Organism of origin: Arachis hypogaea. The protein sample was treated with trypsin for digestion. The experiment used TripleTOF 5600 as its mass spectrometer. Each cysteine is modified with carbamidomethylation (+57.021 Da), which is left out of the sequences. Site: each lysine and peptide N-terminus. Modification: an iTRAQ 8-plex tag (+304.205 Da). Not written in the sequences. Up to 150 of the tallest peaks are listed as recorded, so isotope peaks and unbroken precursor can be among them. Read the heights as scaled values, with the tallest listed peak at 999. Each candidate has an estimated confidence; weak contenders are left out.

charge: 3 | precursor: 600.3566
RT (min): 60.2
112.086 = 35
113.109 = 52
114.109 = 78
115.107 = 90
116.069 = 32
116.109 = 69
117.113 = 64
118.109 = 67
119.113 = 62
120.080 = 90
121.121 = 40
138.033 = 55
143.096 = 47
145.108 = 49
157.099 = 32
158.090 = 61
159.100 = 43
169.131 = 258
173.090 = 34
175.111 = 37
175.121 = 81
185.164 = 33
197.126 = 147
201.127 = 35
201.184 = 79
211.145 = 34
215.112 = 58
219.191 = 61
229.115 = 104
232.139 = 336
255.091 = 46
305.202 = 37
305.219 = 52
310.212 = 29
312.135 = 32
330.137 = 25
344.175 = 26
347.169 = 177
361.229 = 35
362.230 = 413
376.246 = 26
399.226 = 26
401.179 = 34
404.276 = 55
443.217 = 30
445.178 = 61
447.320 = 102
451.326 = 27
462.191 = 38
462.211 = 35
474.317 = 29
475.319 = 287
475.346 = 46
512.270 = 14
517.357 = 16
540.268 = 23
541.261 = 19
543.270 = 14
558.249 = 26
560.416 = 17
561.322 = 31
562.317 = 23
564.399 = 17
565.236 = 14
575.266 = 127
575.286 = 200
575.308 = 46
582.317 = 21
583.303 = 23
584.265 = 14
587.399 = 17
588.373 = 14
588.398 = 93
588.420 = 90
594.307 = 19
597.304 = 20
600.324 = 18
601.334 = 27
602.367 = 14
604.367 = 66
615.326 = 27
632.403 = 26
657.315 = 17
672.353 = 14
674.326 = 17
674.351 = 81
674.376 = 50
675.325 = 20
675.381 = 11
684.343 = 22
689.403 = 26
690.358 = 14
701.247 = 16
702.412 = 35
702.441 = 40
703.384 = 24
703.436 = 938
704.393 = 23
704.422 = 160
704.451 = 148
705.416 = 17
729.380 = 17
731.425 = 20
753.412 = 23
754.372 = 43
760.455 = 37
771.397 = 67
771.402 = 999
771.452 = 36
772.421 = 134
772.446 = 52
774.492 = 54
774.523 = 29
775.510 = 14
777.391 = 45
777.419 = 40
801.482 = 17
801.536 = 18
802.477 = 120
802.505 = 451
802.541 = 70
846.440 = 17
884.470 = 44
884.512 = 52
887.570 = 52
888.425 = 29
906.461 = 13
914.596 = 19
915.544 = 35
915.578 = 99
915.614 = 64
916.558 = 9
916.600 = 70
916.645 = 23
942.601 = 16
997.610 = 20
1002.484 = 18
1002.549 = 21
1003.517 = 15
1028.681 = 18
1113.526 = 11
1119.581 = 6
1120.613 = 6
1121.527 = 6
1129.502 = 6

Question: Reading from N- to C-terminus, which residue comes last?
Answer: R, that is, arginine.

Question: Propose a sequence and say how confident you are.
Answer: GILDVLLPVLDDGR - 99%

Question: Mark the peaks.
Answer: y1 +R (175.121), y2 +G (232.139), y3 +D (347.169), y4 +D (462.191), y5 +L (575.286), y6 +V (674.351), y7 +P (771.402), y8 +L (884.470), b1 +G (362.230), b2 +I (475.319), b3 +L (588.398), b4 +D (703.436), b5 +V (802.505), b6 +L (915.578), b7 +L (1028.681), y1-NH3 (158.090), y2-NH3 (215.112), y3-NH3 (330.137), y5-NH3 (558.249), y6-NH3 (657.315), y7-NH3 (754.372), a2 (447.320), a3 (560.416), int(LP) (211.145), int(LPV) (310.212), int(VLDD) (443.217), int(PVLDD) (540.268), immonium R-NH3 (112.086), tag reporter (113.109), tag reporter (114.109), tag reporter (115.107), tag reporter (116.109), tag reporter (117.113), tag reporter (118.109), tag reporter (119.113), tag reporter (121.121)